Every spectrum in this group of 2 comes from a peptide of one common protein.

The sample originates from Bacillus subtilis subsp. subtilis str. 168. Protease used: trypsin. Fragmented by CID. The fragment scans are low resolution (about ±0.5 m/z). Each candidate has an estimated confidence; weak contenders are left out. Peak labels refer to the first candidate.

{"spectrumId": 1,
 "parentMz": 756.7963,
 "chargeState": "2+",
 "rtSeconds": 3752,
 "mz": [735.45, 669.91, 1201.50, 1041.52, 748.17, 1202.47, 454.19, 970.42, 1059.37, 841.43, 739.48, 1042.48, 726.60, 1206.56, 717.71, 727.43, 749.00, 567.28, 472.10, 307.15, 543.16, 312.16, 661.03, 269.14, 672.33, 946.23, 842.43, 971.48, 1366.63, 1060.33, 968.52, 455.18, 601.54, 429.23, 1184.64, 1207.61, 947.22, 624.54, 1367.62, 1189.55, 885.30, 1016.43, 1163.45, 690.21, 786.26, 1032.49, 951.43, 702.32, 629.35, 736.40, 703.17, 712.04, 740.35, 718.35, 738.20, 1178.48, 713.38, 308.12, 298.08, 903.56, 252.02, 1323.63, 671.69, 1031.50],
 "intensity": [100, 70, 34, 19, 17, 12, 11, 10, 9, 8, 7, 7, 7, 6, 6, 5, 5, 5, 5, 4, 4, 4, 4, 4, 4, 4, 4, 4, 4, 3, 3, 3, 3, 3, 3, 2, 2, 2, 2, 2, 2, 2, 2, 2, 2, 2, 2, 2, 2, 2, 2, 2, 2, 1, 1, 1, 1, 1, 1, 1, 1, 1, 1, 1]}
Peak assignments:
ion	m/z
y2 +C(cam)K	307.15
y3 +F	454.19
y4 +I	567.28
y6 +NC(cam)	841.43
y7 +E	970.42
y8 +A	1041.52
y9 +C(cam)	1201.50
y10(2+) +H	669.91
b2 +(carb)-MH	312.16
b3 +C(cam)	472.10
b4 +A	543.16
b5 +E	672.33
b6 +N	786.26
b7 +C(cam)	946.23
b8 +I	1059.37
b9 +F	1206.56
b10 +C(cam)	1366.63
b9-NH3	1189.55
y3+i	455.18
y6+i	842.43
b7+i	947.22
y7+i	971.48
b8+i	1060.33
y9+i	1202.47
b9+i	1207.61
b10+i	1367.62
Peptide call: (carb)-MHC(cam)AENC(cam)IFC(cam)K, fairly confident

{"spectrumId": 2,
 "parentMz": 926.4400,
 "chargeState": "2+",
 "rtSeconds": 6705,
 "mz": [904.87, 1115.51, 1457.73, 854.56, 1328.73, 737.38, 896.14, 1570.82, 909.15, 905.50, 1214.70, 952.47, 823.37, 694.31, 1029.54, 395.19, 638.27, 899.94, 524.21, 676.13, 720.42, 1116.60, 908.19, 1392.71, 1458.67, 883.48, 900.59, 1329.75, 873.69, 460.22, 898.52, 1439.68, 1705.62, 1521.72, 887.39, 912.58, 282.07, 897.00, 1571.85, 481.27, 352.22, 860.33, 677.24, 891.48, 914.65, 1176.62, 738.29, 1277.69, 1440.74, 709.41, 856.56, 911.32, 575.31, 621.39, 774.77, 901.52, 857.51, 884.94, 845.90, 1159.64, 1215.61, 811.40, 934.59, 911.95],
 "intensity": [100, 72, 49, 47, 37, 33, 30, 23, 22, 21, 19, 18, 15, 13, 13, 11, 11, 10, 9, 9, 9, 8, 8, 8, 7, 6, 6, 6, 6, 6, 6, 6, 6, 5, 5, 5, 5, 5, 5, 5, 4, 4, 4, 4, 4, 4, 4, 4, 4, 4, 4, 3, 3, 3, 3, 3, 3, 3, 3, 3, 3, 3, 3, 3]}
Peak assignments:
ion	m/z
y4	460.22
y5 +D	575.31
y6 +T	676.13
y7 +F	823.37
y8 +E	952.47
y9 +Y	1115.51
y10 +V	1214.70
y11 +N	1328.73
y12 +E	1457.73
y13 +I	1570.82
y14(2+) +H	854.56
b2 +(carb)-TH	282.07
b3 +I	395.19
b4 +E	524.21
b5 +N	638.27
b6 +V	737.38
b7 +Y	900.59
b8 +E	1029.54
b9 +F	1176.62
b10 +T	1277.69
b11 +D	1392.71
b12 +E	1521.72
b14 +LA	1705.62
y8-H2O	934.59
y12-H2O	1439.68
b5-NH3	621.39
b6-NH3	720.42
b7-NH3	883.48
b9-NH3	1159.64
a6	709.41
y6+i	677.24
b6+i	738.29
b7+i	901.52
y9+i	1116.60
y10+i	1215.61
y11+i	1329.75
y12+i	1458.67
y13+i	1571.85
Peptide call: (carb)-THIENVYEFTDELAK, fairly confident

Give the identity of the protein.
Protein hit (hit, O07513).

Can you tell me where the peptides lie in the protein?
MHCAENCIFCK (1-11), THIENVYEFTDELAK (48-62).

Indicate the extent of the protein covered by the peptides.
The peptides cover 26 of the 145 residues, i.e. 18%.